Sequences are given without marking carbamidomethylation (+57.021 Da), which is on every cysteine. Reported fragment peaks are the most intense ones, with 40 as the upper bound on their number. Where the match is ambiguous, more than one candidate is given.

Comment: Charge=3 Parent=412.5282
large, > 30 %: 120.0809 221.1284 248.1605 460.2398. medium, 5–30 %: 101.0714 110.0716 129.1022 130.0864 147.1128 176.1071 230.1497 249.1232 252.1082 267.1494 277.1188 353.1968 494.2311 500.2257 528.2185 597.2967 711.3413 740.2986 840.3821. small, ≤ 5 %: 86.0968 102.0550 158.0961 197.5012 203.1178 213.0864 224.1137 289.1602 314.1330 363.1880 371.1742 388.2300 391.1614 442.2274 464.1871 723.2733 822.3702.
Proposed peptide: TFFENHPDTK (0.99)
Mods: none; Intensity explained: 81%; Backbone bonds with an ion: 8 of 9; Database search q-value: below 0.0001; Organism: Sordaria macrospora; Stretches of unproven order: T1-F2
Assigned peaks:
- 102.0550: imm. E
- 110.0716: imm. H
- 120.0809: imm. F
- 129.1022: y1-H2O
- 130.0864: y1-NH3
- 147.1128: y1
- 213.0864: internal PD
- 221.1284: a2
- 224.1137: internal NH-CO
- 230.1497: y2-H2O
- 248.1605: y2
- 249.1232: b2
- 252.1082: internal NH
- 277.1188: internal FE
- 314.1330: internal PDT
- 363.1880: y3
- 391.1614: internal FEN
- 442.2274: y4-H2O
- 460.2398: y4
- 464.1871: internal NHPD
- 494.2311: y8^2
- 528.2185: internal FENH
- 597.2967: y5
- 711.3413: y6
- 822.3702: y7-H2O
- 840.3821: y7

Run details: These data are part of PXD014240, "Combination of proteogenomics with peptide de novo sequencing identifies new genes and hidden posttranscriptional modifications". organism=Sordaria macrospora. The sample: strain: R19027 (wild type); genotype: wild type; genome: PRJNA391581; material: mycelium; time: 7 days; medium: BMM liquid medium; method: trypsin digestion, pH 8. The proteins had been digested by trypsin.